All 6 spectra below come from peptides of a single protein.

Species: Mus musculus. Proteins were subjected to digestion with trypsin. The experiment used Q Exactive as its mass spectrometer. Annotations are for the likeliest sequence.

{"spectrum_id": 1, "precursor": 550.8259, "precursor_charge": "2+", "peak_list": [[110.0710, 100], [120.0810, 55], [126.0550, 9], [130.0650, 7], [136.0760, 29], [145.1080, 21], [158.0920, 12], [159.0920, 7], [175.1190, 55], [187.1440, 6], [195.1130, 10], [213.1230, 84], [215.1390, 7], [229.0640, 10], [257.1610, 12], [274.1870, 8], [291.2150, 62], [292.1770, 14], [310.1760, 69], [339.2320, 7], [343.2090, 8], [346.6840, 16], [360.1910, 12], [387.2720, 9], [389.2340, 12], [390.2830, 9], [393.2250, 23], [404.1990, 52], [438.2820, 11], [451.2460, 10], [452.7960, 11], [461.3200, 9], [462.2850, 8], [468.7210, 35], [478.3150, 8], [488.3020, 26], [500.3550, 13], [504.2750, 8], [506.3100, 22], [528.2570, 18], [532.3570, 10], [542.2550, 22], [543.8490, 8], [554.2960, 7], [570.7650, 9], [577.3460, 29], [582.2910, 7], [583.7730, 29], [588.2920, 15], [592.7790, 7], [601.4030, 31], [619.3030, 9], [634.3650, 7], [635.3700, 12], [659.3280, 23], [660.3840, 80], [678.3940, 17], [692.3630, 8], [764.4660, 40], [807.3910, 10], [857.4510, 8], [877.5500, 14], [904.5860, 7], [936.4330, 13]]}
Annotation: [(213.1230, "y2"), (310.1760, "y3"), (292.1770, "b1"), (393.2250, "b2"), (506.3100, "b3"), (577.3460, "b4"), (678.3940, "b5"), (195.1130, "y2-H2O"), (488.3020, "b3-H2O"), (660.3840, "b5-H2O"), (478.3150, "a3"), (120.0810, "F immonium"), (145.1080, "tag ion")]
Suggested sequence: [iTRAQ4plex]-FTIATLPPP
Confidence: confident

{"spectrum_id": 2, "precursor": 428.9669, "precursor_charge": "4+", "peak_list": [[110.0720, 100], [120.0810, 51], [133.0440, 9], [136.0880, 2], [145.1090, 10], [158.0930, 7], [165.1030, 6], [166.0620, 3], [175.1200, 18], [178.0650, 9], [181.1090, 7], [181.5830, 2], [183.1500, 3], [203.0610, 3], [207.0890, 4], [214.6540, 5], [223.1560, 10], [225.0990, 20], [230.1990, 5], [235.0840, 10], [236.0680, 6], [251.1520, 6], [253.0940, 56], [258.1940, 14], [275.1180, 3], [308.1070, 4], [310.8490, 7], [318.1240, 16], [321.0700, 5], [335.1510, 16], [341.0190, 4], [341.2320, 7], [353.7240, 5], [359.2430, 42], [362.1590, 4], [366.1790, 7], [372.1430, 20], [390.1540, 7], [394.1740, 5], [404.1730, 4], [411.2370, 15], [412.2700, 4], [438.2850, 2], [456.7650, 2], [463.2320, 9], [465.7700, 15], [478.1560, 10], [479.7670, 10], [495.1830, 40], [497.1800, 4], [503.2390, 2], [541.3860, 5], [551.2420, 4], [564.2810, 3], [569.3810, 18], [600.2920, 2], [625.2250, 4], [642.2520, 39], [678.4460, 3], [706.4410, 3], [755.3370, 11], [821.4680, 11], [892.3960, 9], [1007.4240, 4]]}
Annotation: [(175.1200, "y1"), (335.1510, "y2"), (495.1830, "y3"), (642.2520, "y4"), (755.3370, "y5"), (892.3960, "y6"), (1007.4240, "y7"), (258.1940, "b1"), (359.2430, "b2"), (569.3810, "b4"), (706.4410, "b5"), (353.7240, "b5 2+"), (821.4680, "b6"), (411.2370, "b6 2+"), (479.7670, "b7 2+"), (158.0930, "y1-NH3"), (318.1240, "y2-NH3"), (478.1560, "y3-NH3"), (625.2250, "y4-NH3"), (341.2320, "b2-H2O"), (438.2850, "b3-H2O"), (230.1990, "a1"), (541.3860, "a4"), (678.4460, "a5"), (223.1560, "int(IH-CO)"), (225.0990, "int(HD-CO)"), (251.1520, "int(IH)"), (253.0940, "int(HD)"), (308.1070, "int(FC[Carbamidomethyl])"), (321.0700, "int(C[Carbamidomethyl]C[Carbamidomethyl])"), (366.1790, "int(IHD)"), (390.1540, "int(HDH)"), (463.2320, "int(PIHD)"), (503.2390, "int(IHDH)"), (600.2920, "int(PIHDH)"), (110.0720, "H immonium"), (120.0810, "F immonium"), (133.0440, "C(cam) immonium"), (145.1090, "tag ion")]
Suggested sequence: [iTRAQ4plex]-LTPIHDHIFC[Carbamidomethyl]C[Carbamidomethyl]R
Confidence: confident

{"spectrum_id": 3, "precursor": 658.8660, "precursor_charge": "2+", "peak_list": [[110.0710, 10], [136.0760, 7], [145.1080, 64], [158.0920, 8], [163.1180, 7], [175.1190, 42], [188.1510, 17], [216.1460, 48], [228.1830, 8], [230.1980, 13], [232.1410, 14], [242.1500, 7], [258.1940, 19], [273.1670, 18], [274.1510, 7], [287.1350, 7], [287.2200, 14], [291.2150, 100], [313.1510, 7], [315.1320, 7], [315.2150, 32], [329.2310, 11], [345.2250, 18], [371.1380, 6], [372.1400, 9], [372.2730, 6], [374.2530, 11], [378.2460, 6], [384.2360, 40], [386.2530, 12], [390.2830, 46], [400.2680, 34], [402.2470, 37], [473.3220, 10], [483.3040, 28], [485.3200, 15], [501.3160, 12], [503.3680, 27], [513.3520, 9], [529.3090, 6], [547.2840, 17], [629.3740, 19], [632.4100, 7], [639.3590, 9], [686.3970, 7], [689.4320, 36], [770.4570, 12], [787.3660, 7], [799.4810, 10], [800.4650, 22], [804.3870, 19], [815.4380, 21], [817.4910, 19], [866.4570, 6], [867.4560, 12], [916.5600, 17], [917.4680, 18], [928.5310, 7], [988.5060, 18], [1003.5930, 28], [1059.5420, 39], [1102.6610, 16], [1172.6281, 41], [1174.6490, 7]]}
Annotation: [(175.1190, "y1"), (547.2840, "y5"), (804.3870, "y7"), (917.4680, "y8"), (988.5060, "y9"), (1059.5420, "y10"), (258.1940, "b1"), (329.2310, "b2"), (400.2680, "b3"), (513.3520, "b4"), (770.4570, "b6"), (158.0920, "y1-NH3"), (287.1350, "y2-NH3"), (787.3660, "y7-NH3"), (230.1980, "a1"), (372.2730, "a3"), (145.1080, "tag ion")]
Suggested sequence: [iTRAQ4plex]-LAAIQESGVER
Confidence: confident

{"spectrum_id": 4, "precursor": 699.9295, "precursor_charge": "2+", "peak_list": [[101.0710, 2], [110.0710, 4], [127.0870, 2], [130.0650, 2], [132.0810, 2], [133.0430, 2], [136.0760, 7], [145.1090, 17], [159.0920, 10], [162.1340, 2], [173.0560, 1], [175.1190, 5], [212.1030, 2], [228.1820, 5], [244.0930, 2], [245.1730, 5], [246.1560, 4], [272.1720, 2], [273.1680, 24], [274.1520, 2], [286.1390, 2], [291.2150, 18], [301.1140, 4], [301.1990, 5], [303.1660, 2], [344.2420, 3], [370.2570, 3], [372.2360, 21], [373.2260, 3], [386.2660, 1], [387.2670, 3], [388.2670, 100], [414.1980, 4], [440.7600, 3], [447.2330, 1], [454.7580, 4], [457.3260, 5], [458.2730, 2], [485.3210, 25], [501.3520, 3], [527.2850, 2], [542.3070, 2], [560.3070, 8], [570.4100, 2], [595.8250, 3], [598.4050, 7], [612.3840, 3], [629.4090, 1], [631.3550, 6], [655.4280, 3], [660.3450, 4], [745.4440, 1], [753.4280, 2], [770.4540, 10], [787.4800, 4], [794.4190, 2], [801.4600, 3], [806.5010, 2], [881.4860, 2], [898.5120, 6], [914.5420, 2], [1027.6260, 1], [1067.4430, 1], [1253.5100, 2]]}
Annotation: [(291.2150, "y1"), (388.2670, "y2"), (501.3520, "y3"), (629.4090, "y4"), (801.4600, "y6"), (914.5420, "y7"), (1027.6260, "y8"), (273.1680, "b1"), (372.2360, "b2"), (485.3210, "b3"), (598.4050, "b4"), (655.4280, "b5"), (770.4540, "b6"), (898.5120, "b7"), (370.2570, "y2-H2O"), (612.3840, "y4-NH3"), (753.4280, "b6-NH3"), (881.4860, "b7-NH3"), (245.1730, "a1"), (344.2420, "a2"), (457.3260, "a3"), (570.4100, "a4"), (173.0560, "int(GD)"), (244.0930, "int(DQ)"), (286.1390, "int(LGD)"), (301.1140, "int(GDQ)"), (414.1980, "int(LGDQ)"), (101.0710, "Q immonium"), (145.1090, "tag ion")]
Suggested sequence: [iTRAQ4plex]-QVLLGDQIPK[iTRAQ4plex]
Confidence: confident

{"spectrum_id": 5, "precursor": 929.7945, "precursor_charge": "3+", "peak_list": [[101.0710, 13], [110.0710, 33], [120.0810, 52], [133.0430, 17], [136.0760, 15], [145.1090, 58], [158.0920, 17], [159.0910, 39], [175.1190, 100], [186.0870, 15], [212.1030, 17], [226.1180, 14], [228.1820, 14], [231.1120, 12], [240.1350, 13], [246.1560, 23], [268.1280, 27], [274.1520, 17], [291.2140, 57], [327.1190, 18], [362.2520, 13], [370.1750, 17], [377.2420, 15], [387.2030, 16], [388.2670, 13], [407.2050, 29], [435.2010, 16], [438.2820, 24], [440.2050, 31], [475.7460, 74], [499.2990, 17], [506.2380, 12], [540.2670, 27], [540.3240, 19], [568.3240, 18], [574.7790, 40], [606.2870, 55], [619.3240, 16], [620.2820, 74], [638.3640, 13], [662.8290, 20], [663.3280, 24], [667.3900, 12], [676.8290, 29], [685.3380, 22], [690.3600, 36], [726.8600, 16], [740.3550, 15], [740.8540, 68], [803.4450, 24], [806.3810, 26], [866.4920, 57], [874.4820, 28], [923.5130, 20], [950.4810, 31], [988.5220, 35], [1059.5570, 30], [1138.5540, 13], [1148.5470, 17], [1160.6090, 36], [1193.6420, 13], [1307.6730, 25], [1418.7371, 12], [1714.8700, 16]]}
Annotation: [(175.1190, "y1"), (435.2010, "y3"), (506.2380, "y4"), (619.3240, "y5"), (690.3600, "y6"), (803.4450, "y7"), (874.4820, "y8"), (988.5220, "y9"), (1059.5570, "y10"), (1160.6090, "y11"), (1307.6730, "y12"), (274.1520, "b1"), (950.4810, "b6"), (475.7460, "b6 2+"), (540.2670, "b7 2+"), (620.2820, "b8 2+"), (676.8290, "b9 2+"), (740.8540, "b10 2+"), (158.0920, "y1-NH3"), (246.1560, "a1"), (186.0870, "int(AN)"), (387.2030, "int(ALAM)"), (101.0710, "Q immonium"), (120.0810, "F immonium"), (133.0430, "C(cam) immonium"), (145.1090, "tag ion")]
Suggested sequence: [iTRAQ4plex]-EGMTK[iTRAQ4plex]DEC[Carbamidomethyl]LQFTANALALAMER
Confidence: confident

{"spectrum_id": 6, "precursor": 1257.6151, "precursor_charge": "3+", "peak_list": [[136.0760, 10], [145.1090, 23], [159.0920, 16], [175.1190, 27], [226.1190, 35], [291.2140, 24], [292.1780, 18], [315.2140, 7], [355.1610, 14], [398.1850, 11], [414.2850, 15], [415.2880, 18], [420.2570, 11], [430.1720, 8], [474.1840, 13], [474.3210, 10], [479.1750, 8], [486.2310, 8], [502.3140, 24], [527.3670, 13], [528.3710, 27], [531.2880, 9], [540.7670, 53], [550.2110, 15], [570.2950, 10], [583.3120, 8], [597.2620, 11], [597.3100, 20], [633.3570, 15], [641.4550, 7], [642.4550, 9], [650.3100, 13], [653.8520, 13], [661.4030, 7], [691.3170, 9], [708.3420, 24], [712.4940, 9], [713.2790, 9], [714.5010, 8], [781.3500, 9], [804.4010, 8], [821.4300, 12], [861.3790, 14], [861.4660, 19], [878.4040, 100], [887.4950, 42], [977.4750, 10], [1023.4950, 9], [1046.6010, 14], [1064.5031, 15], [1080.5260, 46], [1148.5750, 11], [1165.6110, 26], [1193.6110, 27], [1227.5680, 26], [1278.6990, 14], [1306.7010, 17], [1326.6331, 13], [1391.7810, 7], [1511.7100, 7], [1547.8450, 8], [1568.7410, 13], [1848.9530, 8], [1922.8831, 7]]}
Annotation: [(175.1190, "y1"), (650.3100, "y6"), (781.3500, "y7"), (878.4040, "y8"), (977.4750, "y9"), (1064.5031, "y10"), (1227.5680, "y11"), (1326.6331, "y12"), (1511.7100, "y14"), (1568.7410, "y15"), (1922.8831, "y18"), (708.3420, "b4"), (821.4300, "b5"), (1023.4950, "b7"), (1080.5260, "b8"), (540.7670, "b8 2+"), (1193.6110, "b9"), (597.3100, "b9 2+"), (1306.7010, "b10"), (653.8520, "b10 2+"), (1547.8450, "b13"), (1848.9530, "b15"), (861.3790, "y8-NH3"), (691.3170, "b4-NH3"), (804.4010, "b5-NH3"), (1165.6110, "a9"), (1278.6990, "a10"), (226.1190, "int(PQ)"), (355.1610, "int(PQE)"), (430.1720, "int(AGWD)"), (474.1840, "int(PMGGM)"), (597.2620, "int(PQEGGQ)"), (136.0760, "Y immonium"), (159.0920, "W immonium"), (145.1090, "tag ion")]
Suggested sequence: [iTRAQ4plex]-YREDLMAGIIIAGWDPQEGGQVYSVPMGGMMVR
Confidence: confident

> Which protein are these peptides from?
Proteasome subunit beta type-6 (Psmb6, Q60692).

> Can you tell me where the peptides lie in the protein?
LTPIHDHIFCCR (67-78), YREDLMAGIIIAGWDPQEGGQVYSVPMGGMMVR (123-155), EGMTKDECLQFTANALALAMER (178-199), LAAIQESGVER (209-219), QVLLGDQIPK (220-229), FTIATLPPP (230-238).

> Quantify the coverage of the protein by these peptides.
The covered part amounts to 97 of 238 residues (41%).